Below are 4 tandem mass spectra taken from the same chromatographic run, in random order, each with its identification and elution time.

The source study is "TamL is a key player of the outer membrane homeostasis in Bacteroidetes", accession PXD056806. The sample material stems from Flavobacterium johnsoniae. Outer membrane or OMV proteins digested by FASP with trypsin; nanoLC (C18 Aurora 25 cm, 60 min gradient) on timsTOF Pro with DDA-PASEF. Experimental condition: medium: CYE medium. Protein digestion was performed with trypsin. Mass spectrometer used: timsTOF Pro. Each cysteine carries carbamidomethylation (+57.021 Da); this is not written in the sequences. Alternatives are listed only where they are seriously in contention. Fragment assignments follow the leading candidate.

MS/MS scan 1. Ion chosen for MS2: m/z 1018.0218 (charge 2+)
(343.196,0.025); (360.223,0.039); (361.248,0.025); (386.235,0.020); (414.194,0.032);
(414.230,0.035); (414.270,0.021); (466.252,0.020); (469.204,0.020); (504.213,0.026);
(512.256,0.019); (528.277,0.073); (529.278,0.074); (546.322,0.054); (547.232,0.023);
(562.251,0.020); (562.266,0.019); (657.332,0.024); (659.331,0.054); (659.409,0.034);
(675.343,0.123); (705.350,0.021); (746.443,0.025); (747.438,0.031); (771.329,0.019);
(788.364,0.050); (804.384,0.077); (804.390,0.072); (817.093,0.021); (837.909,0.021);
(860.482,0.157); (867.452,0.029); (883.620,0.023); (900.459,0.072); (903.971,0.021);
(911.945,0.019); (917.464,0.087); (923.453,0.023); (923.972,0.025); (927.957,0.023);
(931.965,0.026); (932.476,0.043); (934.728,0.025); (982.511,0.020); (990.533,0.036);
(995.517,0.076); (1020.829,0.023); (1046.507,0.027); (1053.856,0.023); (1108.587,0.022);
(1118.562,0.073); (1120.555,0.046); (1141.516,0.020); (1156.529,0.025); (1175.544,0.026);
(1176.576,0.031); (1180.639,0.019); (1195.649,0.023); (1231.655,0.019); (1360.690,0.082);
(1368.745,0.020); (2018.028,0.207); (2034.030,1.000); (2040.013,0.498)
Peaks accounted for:
361.248 y3
546.322 y5
659.409 y6
746.443 y7
860.482 y8
1118.562 y10
1231.655 y11
1360.690 y12
931.965 y16++
982.511 y17++
414.230 b4
528.277 b5
675.343 b6
804.390 b7
917.464 b8
1046.507 b9
1175.544 b10
414.270 y4-H2O
923.453 y16-NH3++
657.332 b6-H2O
900.459 b8-NH3
386.235 a4
343.196 int TQL
Sequence: ATQLNFEIEENSLNAITK, 99%
tR = 73.4 min

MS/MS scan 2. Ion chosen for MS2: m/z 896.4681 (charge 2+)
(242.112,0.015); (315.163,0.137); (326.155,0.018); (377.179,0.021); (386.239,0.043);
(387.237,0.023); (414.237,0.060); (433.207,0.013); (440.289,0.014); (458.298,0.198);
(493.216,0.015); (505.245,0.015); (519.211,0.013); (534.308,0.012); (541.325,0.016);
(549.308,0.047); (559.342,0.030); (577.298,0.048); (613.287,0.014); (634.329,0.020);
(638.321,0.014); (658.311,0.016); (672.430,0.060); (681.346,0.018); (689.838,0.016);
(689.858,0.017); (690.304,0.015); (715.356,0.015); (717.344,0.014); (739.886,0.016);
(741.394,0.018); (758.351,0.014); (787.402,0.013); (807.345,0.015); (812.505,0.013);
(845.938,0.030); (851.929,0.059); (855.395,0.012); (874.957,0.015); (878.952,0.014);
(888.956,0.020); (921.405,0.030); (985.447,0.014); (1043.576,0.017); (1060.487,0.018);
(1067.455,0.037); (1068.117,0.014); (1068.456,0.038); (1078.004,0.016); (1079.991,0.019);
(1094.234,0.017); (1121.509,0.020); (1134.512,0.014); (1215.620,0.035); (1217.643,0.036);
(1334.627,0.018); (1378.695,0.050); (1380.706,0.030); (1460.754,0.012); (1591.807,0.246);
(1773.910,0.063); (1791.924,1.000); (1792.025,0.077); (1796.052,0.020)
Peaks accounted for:
458.298 y4
559.342 y5
672.430 y6
1043.576 y9
1215.620 y11
1378.695 y12
689.858 y12++
1591.807 y14
845.938 y15++
315.163 b3
414.237 b4
577.298 b5
634.329 b6
1334.627 b12
440.289 y4-H2O
541.325 y5-H2O
681.346 y12-NH3++
1460.754 y13-NH3
787.402 y14-H2O++
758.351 b14-NH3++
386.239 a4
1791.924 parent
377.179 int NVY
Sequence: TVNVYGDFSHLTPTIK, 99%
tR = 72.8 min

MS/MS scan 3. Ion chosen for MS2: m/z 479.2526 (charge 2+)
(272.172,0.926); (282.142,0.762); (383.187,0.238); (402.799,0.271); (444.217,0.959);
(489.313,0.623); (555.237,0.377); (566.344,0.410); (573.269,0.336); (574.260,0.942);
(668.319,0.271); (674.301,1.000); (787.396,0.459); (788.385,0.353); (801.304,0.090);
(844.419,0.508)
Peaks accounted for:
272.172 y2
444.217 y4
573.269 y5
674.301 y6
787.396 y7
844.419 y8
668.319 b7-H2O
Sequence: IGLTEGDPR, 99%
tR = 76.1 min

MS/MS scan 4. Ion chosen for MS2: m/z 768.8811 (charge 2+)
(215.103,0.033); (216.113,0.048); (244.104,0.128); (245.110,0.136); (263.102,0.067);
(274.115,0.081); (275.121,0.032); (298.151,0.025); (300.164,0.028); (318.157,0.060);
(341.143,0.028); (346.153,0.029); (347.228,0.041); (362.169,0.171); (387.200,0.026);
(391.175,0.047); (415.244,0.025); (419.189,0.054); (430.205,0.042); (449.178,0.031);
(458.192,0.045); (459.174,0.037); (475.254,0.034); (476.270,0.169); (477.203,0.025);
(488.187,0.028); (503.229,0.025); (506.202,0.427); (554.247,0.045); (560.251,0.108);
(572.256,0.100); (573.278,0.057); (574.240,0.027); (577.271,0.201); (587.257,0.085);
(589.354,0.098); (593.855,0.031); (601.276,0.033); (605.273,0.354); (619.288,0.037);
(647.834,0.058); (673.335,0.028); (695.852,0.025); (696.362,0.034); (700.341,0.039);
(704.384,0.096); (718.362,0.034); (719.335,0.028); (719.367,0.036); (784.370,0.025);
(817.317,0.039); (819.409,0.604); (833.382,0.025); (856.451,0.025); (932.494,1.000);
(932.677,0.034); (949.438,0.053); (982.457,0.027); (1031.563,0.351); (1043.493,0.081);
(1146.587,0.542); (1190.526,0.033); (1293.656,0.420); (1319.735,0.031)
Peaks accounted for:
347.228 y3
476.270 y4
589.354 y5
704.384 y6
819.409 y7
932.494 y8
1031.563 y9
1146.587 y10
1293.656 y11
391.175 b3
506.202 b4
605.273 b5
718.362 b6
833.382 b7
1190.526 b10
488.187 b4-H2O
587.257 b5-H2O
700.341 b6-H2O
1043.493 b9-H2O
216.113 a2
215.103 int DV
263.102 int FD
362.169 int FDV
449.178 int WFD
475.254 int FDVI
Sequence: GWFDVIDDIEVTK, 99%
tR = 80.4 min